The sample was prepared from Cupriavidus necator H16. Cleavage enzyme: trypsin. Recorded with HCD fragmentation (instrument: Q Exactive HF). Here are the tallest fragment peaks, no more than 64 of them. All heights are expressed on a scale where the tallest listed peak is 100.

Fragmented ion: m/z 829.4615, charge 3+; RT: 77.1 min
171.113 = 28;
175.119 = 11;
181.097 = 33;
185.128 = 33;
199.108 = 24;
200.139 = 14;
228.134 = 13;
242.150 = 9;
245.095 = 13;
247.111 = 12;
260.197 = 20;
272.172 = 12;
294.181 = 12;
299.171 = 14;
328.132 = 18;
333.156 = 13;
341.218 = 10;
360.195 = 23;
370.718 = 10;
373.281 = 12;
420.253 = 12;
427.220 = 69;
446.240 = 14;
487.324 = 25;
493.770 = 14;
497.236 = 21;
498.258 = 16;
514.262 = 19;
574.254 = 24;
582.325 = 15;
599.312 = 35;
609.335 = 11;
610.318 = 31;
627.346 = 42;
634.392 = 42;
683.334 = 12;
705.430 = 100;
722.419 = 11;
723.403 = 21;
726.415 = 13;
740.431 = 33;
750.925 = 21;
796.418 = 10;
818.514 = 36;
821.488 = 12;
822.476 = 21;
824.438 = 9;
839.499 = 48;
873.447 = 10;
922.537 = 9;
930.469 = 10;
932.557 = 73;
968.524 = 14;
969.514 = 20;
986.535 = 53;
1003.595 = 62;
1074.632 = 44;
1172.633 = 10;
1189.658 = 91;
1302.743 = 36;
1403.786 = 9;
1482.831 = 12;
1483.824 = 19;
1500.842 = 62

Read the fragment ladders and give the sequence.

Precursor record: m/z 829.4615 | charge 3+ | neutral mass 2485.363 Da.

y series from the C-terminal end, starting value H2O + H+ (19.018):
y2 260.197: +241.179 = a gap consistent with K + L/I
y3 373.281: +113.084 = L/I
y4 487.324: +114.043 = N
y5 634.392: +147.068 = F
y6 705.430: +71.038 = A
y7 818.514: +113.084 = L/I
y8 932.557: +114.043 = N
y9 1003.595: +71.038 = A
y10 1074.632: +71.037 = A
y11 1189.658: +115.026 = D
y12 1302.743: +113.085 = L/I
y13 1403.786: +101.043 = T
y14 1500.842: +97.056 = P
Subtract the last y ion from the whole peptide (MH+): 985.53 = an open gap

From the N-terminus, the b series, with one proton (1.007) as its origin:
b2 185.128: +184.121 = a gap consistent with A + L/I
b3 242.150: +57.022 = G
b ion 514.262: +272.112 = an open gap
b ion 627.346: +113.084 = L/I
b ion 740.431: +113.085 = L/I
b ion 839.499: +99.068 = V
b ion 986.535: +147.036 = M(+15.99)

These singly charged ions give only part of the sequence: <gap 184.121>G<gap 272.112>LLVM(+15.99)PTLDAANLAFNL<gap 241.179>. Any L could be I.

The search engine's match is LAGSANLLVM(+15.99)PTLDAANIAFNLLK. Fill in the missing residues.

184.121 = LA (calculated 184.121)
272.112 = SAN (calculated 272.112)
241.179 = LK (calculated 241.179)
Peptide mass: 2485.361 Da (calculated).

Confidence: 99%
Ions assigned:
171.113  internal-PT-CO
181.097  internal-PT-H2O
185.128  b2
199.108  internal-PT
200.139  internal-NL-CO
228.134  internal-NL
242.150  b3
245.095  internal-M(+15.99)P
247.111  internal-VM(+15.99)
260.197  y2
299.171  internal-ANL
333.156  internal-AFN
341.218  internal-NLL
360.195  internal-LVM(+15.99)
373.281  y3
427.220  internal-PTLD
446.240  internal-NIAF
487.324  y4
497.236  b6-NH3
498.258  internal-PTLDA
514.262  b6
609.335  b7-H2O
610.318  b7-NH3
627.346  b7
634.392  y5
705.430  y6
722.419  b8-H2O
723.403  b8-NH3
740.431  b8
750.925  y14(2+)
818.514  y7
821.488  b9-H2O
822.476  b9-NH3
824.438  y15(2+)
839.499  b9
922.537  b10-CH4SO
932.557  y8
968.524  b10-H2O
969.514  b10-NH3
986.535  b10
1003.595  y9
1074.632  y10
1172.633  y11-NH3
1189.658  y11
1302.743  y12
1403.786  y13
1482.831  y14-H2O
1483.824  y14-NH3
1500.842  y14